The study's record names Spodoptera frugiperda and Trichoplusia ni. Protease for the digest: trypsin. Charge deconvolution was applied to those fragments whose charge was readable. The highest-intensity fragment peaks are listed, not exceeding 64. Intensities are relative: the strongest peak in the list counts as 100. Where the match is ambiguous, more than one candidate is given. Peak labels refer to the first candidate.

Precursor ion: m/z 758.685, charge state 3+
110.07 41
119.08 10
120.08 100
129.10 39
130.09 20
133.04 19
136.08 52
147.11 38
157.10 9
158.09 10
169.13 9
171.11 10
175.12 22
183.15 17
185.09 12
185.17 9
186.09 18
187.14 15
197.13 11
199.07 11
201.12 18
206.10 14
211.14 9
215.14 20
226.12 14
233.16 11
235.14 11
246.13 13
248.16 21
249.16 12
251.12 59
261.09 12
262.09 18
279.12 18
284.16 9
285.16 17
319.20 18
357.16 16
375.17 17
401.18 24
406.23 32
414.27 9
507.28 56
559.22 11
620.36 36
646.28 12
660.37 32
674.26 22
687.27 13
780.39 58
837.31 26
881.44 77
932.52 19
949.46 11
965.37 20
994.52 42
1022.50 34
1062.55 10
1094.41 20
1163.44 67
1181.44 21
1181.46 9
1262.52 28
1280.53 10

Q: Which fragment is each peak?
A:
- 147.11: y1 +K
- 248.16: y2 +T
- 319.20: y3 +A
- 406.23: y4 +S
- 507.28: y5 +T
- 620.36: y6 +I
- 780.39: y7 +C[Carbamidomethyl]
- 881.44: y8 +T
- 994.52: y9 +L
- 279.12: b2 +MF
- 674.26: b5 +EEH
- 1181.46: b9
- 1280.53: b10 +V
- 129.10: y1-H2O
- 130.09: y1-NH3
- 1163.44: b9-H2O
- 1262.52: b10-H2O
- 251.12: a2
- 187.14: int LT-CO
- 197.13: int LT-H2O
- 215.14: int LT
- 262.09: int TC[Carbamidomethyl]
- 357.16: int LTC[Carbamidomethyl]-H2O
- 375.17: int LTC[Carbamidomethyl]
- 110.07: immonium H
- 120.08: immonium F
- 133.04: immonium C(cam)
- 136.08: immonium Y

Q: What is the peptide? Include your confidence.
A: MFEEHYQESVLTC[Carbamidomethyl]ITSATK (prob. 99%)

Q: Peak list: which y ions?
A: y1, y2, y3, y4, y5, y6, y7, y8 and y9.